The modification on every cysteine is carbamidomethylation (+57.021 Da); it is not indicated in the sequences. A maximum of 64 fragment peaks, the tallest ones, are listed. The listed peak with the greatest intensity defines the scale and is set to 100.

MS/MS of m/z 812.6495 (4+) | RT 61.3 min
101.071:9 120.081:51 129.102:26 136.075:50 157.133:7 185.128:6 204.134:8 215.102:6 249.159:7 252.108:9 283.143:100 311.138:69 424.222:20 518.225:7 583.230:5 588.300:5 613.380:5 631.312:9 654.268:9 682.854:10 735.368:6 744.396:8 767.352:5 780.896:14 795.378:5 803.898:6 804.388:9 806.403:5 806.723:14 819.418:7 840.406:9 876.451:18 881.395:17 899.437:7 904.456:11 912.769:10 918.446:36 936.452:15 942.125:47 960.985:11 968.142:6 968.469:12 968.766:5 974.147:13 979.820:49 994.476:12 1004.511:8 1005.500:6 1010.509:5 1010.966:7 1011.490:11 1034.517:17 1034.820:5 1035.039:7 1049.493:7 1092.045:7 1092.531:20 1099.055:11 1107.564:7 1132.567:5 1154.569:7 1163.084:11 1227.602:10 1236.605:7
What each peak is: 283.143 is a2, 311.138 is b2, 120.081 is imm. F, 136.075 is imm. Y, 979.820 is y26^3+, 942.125 is y25^3+, 918.446 is y24^3+, 129.102 is y1-H2O, 424.222 is b3, 876.451 is y9, 1034.517 is y18^2+, 994.476 is b16^2+, 904.456 is y16^2+, 960.985 is y17^2+, 1163.084 is y20^2+, 1099.055 is y19^2+, 1227.602 is y21^2+, 840.406 is y15^2+, 101.071 is imm. Q, 744.396 is y7-H2O, 1004.511 is y10, 204.134 is y2, 899.437 is y23^3+, 1049.493 is b17-H2O^2+, 157.133 is internal LA-CO, 1154.569 is y20-NH3^2+, 185.128 is internal LA, 1132.567 is y11
Peptide matches:
* FYLAGNQEQEFLKYQQQQQGGSQSQKGK 99%
Theoretical neutral mass: 3246.5694 Da
Backbone bonds with an ion: 16 of 27
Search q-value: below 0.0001
Observed mass: 3246.569 Da
Likely co-fragmented peptide: MEKELINLATM(+15.99)CR/2 at m/z 812.90, with 518.225 is b4, 583.230 is y4, 631.312 is b5, 654.268 is y5, 767.352 is y6, 881.395 is y7, 1107.564 is y9, 1236.605 is y10

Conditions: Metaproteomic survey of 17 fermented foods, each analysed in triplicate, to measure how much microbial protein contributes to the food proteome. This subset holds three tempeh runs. Conditions of this sample: material: tempeh; extract: SDS lysate, S-Trap tryptic peptides. The sample was digested using trypsin. Fragmentation by HCD; spectra measured on Orbitrap Exploris 480.